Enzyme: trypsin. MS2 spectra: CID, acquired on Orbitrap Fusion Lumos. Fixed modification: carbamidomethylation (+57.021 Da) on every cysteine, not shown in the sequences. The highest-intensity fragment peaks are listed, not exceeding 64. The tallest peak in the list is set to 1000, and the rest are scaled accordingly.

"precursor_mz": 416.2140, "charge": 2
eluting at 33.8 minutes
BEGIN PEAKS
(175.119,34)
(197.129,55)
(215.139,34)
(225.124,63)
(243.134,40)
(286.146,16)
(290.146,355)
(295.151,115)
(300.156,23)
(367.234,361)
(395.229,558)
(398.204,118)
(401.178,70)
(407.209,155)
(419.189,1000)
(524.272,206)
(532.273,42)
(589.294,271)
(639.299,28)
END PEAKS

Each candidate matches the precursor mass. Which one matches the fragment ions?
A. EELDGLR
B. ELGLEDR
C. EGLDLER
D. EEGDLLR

It's B: ELGLEDR. The b and y ions that match come to 1 for A, 8 for B, 3 for C and 1 for D.

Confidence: 99%
Fragment ions:
* 175.12 = y1
* 290.15 = y2
* 419.19 = y3
* 532.27 = y4
* 589.29 = y5
* 295.15 = y5^2
* 243.13 = b2
* 300.16 = b3
* 401.18 = y3-H2O
* 286.15 = y5-H2O^2
* 225.12 = b2-H2O
* 395.23 = b4-H2O
* 524.27 = b5-H2O
* 639.30 = b6-H2O
* 215.14 = a2
* 407.21 = prec-H2O^2